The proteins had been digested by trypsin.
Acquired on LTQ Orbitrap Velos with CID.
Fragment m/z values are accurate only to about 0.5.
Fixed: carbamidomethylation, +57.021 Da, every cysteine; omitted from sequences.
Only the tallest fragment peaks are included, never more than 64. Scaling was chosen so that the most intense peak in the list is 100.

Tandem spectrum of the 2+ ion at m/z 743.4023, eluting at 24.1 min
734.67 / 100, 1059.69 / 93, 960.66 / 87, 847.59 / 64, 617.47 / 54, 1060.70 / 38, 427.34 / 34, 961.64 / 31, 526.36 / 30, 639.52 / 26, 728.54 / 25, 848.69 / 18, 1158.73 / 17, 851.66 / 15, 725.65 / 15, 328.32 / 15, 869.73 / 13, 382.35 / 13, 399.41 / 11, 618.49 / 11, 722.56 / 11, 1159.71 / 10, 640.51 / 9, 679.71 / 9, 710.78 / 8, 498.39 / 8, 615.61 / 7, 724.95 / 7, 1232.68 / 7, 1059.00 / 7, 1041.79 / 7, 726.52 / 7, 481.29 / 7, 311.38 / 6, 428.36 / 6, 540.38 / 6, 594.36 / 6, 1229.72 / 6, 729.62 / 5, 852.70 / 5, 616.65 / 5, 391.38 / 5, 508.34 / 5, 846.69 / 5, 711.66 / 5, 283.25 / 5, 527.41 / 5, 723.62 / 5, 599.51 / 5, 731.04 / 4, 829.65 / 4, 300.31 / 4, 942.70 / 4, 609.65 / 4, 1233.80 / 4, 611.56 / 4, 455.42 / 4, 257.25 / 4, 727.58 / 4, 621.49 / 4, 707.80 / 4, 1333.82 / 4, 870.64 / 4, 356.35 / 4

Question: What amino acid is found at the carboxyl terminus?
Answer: Lysine (K).

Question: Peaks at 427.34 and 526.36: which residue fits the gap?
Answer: It works out to 99.02, which fits valine (V) (residue mass 99.07).

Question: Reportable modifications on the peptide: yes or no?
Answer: Yes. To report: a heavy SILAC label on K15.

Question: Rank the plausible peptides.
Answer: AGGAAVVITEPEHTK(+6.02)
Confidence in the match: 0.99

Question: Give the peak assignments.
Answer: prec-H2O²⁺ (734.67), y9 (1059.69), y8 (960.66), y7 (847.59), y5 (617.47), y9 M+1 (1060.70), b6 (427.34), y8 M+1 (961.64), b7 (526.36), b8 (639.52), y6-H2O (728.54), y7 M+1 (848.69), y10 (1158.73), b10-H2O (851.66), b5 (328.32), b10 (869.73), a6 (399.41), y5 M+1 (618.49), b9-H2O (722.56), y10 M+1 (1159.71), b8 M+1 (640.51), y13²⁺ (679.71), a7 (498.39), y11²⁺ (615.61), b13 (1232.68), y9-H2O (1041.79), b6 M+1 (428.36), y11 (1229.72), y6-H2O M+1 (729.62), b10-H2O M+1 (852.70), y3 (391.38), b7-H2O (508.34), b7 M+1 (527.41), b9-H2O M+1 (723.62), y5-H2O (599.51), y7-H2O (829.65), a5 (300.31), y8-H2O (942.70), b13 M+1 (1233.80), a8 (611.56), b4 (257.25), b8-H2O (621.49), b14 (1333.82), b10 M+1 (870.64)

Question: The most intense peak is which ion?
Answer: The ion observed at m/z 734.67 is prec-H2O²⁺. It represents the whole peptide after loss of water.

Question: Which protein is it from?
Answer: Protein RCC2 (RCC2, Q9P258), residues 78 to 92.

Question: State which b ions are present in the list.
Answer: b4, b5, b6, b7, b8, b10, b13 and b14.